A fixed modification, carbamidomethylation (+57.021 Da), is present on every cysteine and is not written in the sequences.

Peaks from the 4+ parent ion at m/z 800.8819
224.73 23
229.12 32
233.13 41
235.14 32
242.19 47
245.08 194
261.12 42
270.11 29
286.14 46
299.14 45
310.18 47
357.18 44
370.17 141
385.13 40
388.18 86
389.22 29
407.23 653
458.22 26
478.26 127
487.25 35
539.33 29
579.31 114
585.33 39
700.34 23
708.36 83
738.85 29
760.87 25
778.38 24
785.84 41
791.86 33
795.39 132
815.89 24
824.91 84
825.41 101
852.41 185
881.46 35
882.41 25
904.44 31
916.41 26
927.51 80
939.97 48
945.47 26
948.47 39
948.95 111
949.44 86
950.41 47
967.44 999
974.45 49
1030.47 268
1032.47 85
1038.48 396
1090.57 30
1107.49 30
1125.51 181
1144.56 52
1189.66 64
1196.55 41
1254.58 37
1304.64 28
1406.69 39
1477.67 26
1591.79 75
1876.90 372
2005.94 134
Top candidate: IKLDDDKVYVDTDAGLDEASANGSETAPYK
Estimated confidence: secure
Elemental formula: C137H214N34O54
Calculated mass: 3199.5045 Da
Precursor mass error: -1.9 ppm
Matched intensity: 54%
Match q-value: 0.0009
Protein match: asparagine--tRNA ligase (BJF96_g4563, A0A2J8F0Y1)
Protein's organism: Verticillium dahliae
Measured neutral mass: 3199.498 Da
Order not shown by the fragments: I1-K2, L3-D5, K7-V8, D11-D13, A19-N22, Y29-K30
Fragment ions: 310.18 = y2+; 407.23 = y3+; 478.26 = y4+; 579.31 = y5+; 708.36 = y6+; 795.39 = y7+; 852.41 = y8+; 242.19 = b2+; 585.33 = b5+; 700.34 = b6+; 927.51 = b8+; 1090.57 = b9+; 1189.66 = b10+; 760.87 = b13++; 1591.79 = b14+; 824.91 = b15++; 881.46 = b16++; 1876.90 = b17+; 2005.94 = b18+; 389.22 = y3-H2O+; 949.44 = y9-NH3+; 1107.49 = y11-NH3+; 815.89 = b15-H2O++; 1030.47 = b19-NH3++; 229.12 = internal LD; 233.13 = internal PY-CO; 245.08 = internal DE; 261.12 = internal PY; 286.14 = internal GLD; 357.18 = internal DAGL; 458.22 = internal DDKV; 825.41 = b15++ isotope

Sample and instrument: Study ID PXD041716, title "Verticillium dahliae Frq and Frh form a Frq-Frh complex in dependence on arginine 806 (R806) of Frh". Species of origin: Verticillium dahliae JR2. Conditions of this sample: strain: JR2; material: mycelium; medium: simulated xylem medium; time: 2 days; extract: GFP pull-down eluate. The digesting enzyme was trypsin. The data come from Q Exactive HF. Where isotope peaks gave a fragment's charge, it was converted to its singly charged m/z.